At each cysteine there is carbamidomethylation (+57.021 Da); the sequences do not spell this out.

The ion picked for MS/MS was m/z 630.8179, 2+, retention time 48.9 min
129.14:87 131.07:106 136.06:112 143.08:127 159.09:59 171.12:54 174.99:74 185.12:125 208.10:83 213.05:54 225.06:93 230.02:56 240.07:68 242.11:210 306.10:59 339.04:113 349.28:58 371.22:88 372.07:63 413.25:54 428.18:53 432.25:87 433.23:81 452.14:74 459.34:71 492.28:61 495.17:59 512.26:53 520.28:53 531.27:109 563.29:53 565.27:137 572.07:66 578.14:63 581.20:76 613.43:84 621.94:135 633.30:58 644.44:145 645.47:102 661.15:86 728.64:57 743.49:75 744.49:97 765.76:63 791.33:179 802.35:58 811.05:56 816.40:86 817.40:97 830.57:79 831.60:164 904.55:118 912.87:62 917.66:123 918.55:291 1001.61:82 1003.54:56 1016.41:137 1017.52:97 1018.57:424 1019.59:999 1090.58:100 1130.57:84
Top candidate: VASVLGTMEMGR(+10)
Estimated confidence: 0.99
Alternatives: nothing close
PTMs: a heavy SILAC label on R12
Molecular formula: C45[13C]6H91N11[15N]4O17S2
Monoisotopic mass: 1259.6241 Da
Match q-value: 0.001
Organism: Homo sapiens
Measured neutral mass: 1259.621 Da
Residues whose order the peaks leave open: V1-A2, G6-T7, M8-M10
Ion assignments:
m/z 1019.59: b10
m/z 242.11: y2
m/z 791.33: y7
m/z 621.94: prec-H2O^2
m/z 143.08: a2
m/z 185.12: y1
m/z 904.55: y8
m/z 1090.58: y10
m/z 225.06: y2-NH3
m/z 240.07: b3-H2O
m/z 633.30: y5
m/z 230.02: a3
m/z 1003.54: y9
m/z 171.12: b2

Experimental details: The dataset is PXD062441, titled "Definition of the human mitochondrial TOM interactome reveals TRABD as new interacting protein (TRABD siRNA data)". The analysed material came from Homo sapiens. Conditions of this sample: strain: HEK293 Flp-In T-REx; material: whole cell lysate; medium: SILAC DMEM high glucose with 10% dialyzed FBS; time: 72 h after siRNA transfection; silac mix: TRABD siRNA versus non-targeting siRNA. Digestion was done with trypsin. Fragment spectra were generated by HCD and measured on Orbitrap Ascend. Fragment tolerance: 0.5 m/z.